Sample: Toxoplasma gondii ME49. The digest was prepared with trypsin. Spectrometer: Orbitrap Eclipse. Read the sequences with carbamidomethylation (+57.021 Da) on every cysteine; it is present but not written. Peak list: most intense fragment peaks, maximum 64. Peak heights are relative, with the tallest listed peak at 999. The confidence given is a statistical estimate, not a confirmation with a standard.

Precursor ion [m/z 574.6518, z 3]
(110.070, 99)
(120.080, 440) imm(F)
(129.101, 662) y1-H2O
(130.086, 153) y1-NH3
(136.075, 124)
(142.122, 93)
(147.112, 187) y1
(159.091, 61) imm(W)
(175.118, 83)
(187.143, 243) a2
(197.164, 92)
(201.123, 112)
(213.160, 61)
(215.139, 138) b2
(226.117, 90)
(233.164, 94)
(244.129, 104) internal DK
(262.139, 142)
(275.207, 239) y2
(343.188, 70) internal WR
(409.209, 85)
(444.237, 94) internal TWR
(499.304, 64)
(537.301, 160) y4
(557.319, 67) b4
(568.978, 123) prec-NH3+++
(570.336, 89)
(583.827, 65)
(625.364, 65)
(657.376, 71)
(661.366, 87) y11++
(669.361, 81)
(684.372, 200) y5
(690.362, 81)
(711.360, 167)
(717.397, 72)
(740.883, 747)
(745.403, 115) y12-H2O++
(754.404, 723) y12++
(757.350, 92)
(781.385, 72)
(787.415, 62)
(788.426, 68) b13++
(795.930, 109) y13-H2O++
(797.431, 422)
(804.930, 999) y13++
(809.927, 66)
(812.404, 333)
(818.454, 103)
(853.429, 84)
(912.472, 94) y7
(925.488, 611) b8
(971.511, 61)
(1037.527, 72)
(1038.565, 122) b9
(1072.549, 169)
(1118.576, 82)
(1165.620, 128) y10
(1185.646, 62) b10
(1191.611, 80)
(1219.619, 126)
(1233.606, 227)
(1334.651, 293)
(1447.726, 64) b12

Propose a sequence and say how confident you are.
1. ITWRPGVDIFFDKK: 0.99